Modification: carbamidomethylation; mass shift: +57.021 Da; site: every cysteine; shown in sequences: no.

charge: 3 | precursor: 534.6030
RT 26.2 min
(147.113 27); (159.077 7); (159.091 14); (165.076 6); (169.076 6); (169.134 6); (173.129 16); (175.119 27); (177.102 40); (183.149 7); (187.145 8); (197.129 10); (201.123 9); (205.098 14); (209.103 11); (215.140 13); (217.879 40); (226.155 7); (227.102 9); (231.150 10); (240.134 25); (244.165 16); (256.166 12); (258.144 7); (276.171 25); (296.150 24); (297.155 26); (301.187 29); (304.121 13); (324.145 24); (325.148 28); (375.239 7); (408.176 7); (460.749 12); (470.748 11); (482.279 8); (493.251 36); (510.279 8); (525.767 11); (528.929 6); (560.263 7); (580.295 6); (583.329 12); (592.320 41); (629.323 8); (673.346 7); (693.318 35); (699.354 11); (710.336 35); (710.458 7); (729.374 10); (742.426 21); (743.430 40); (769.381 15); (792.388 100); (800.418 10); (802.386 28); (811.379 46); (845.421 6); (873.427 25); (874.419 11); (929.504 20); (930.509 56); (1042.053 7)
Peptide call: RMQGSLEAHVNGFR (99%)
PTMs: none
Chemical formula: C67H108N24O20S
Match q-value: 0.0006
From protein: FACT complex subunit (SUPT16H, A0AAA9T403)
Organism: Bos taurus
Order taken from the database: R1-S5, N11-F13
Labelled peaks:
(147.113 27) = n/a; (159.077 7) = n/a; (159.091 14) = n/a; (165.076 6) = n/a; (169.076 6) = n/a; (169.134 6) = n/a; (173.129 16) = n/a; (175.119 27) = y_1; (177.102 40) = n/a; (183.149 7) = n/a; (187.145 8) = n/a; (197.129 10) = n/a; (201.123 9) = n/a; (205.098 14) = n/a; (209.103 11) = n/a; (215.140 13) = n/a; (217.879 40) = n/a; (226.155 7) = n/a; (227.102 9) = n/a; (231.150 10) = n/a; (240.134 25) = n/a; (244.165 16) = n/a; (256.166 12) = n/a; (258.144 7) = n/a; (276.171 25) = n/a; (296.150 24) = n/a; (297.155 26) = n/a; (301.187 29) = n/a; (304.121 13) = n/a; (324.145 24) = n/a; (325.148 28) = n/a; (375.239 7) = n/a; (408.176 7) = n/a; (460.749 12) = n/a; (470.748 11) = n/a; (482.279 8) = n/a; (493.251 36) = y_4; (510.279 8) = n/a; (525.767 11) = n/a; (528.929 6) = parent-NH3 3+; (560.263 7) = b_5; (580.295 6) = n/a; (583.329 12) = n/a; (592.320 41) = y_5; (629.323 8) = n/a; (673.346 7) = b_6; (693.318 35) = n/a; (699.354 11) = n/a; (710.336 35) = n/a; (710.458 7) = n/a; (729.374 10) = y_6; (742.426 21) = n/a; (743.430 40) = n/a; (769.381 15) = n/a; (792.388 100) = n/a; (800.418 10) = y_7; (802.386 28) = b_7; (811.379 46) = n/a; (845.421 6) = n/a; (873.427 25) = b_8; (874.419 11) = n/a; (929.504 20) = n/a; (930.509 56) = n/a; (1042.053 7) = n/a

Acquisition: Species sampled: Bos taurus. Experimental condition: material: anterior pituitary; treatment: high plane of nutrition; time: 21 weeks of age. Digestion was done with trypsin. How were the spectra acquired? On Q Exactive HF, using HCD.